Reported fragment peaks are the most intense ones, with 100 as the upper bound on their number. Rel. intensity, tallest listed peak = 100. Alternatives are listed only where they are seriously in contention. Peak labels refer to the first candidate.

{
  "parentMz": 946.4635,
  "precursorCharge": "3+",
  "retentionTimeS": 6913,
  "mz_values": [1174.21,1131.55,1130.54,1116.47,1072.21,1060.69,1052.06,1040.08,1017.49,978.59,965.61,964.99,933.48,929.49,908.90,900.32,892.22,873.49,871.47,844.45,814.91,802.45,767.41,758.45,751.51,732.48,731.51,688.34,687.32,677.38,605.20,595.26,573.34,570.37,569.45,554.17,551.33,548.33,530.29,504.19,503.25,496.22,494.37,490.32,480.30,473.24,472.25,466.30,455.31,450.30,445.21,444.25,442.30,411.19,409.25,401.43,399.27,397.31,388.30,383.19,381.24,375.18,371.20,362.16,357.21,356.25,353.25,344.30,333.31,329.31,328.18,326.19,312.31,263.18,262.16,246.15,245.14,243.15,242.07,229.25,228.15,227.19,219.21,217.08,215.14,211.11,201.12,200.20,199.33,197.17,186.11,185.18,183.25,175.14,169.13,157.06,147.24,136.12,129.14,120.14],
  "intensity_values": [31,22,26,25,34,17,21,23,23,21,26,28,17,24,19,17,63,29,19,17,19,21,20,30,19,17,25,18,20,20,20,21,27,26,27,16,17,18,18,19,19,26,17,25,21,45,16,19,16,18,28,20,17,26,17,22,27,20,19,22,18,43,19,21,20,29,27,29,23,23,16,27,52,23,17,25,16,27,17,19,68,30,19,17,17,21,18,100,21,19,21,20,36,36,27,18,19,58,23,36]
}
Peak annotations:
| m/z | ion |
|---|---|
| 228.15 | y2-18 |
| 473.24 | b6-18 or y4-17 |
| 375.18 | y3 |
| 120.14 | immonium F |
| 175.14 | y1 |
| 1072.21 | y18^2+ |
| 1174.21 | y20^2+ |
| 344.30 | b5 |
| 964.99 | y16^2+ |
| 326.19 | b5-18 |
| 243.15 | b4 |
| 490.32 | y4 |
| 246.15 | y2 |
| 186.11 | b3 |
| 548.33 | b7 |
| 530.29 | b7-18 |
| 844.45 | y14^2+ |
| 472.25 | y4-18 |
What it could be:
#1 GGAGTFGFTILQETTHLM[Oxidation]ENLLDEAR [confident, 98%]
Modified residues: oxidation on M18 | Calculated monoisotopic mass: 2836.3702 Da | Bonds covered: 12 of 25 | Order taken from the database: G1-A3, T9-I10, L11-Q12, E13-L22

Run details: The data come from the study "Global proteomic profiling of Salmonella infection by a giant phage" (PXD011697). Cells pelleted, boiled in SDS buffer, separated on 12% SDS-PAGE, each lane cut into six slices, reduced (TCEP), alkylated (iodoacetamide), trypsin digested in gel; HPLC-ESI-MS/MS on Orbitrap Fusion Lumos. Recorded for this sample: organism: Salmonella enterica serovar Typhimurium; material: cells; medium: M9CA medium with glucose. Protease for the digest: trypsin. The measurements were made on Orbitrap Fusion Lumos. Fragment m/z values are accurate only to about 0.5.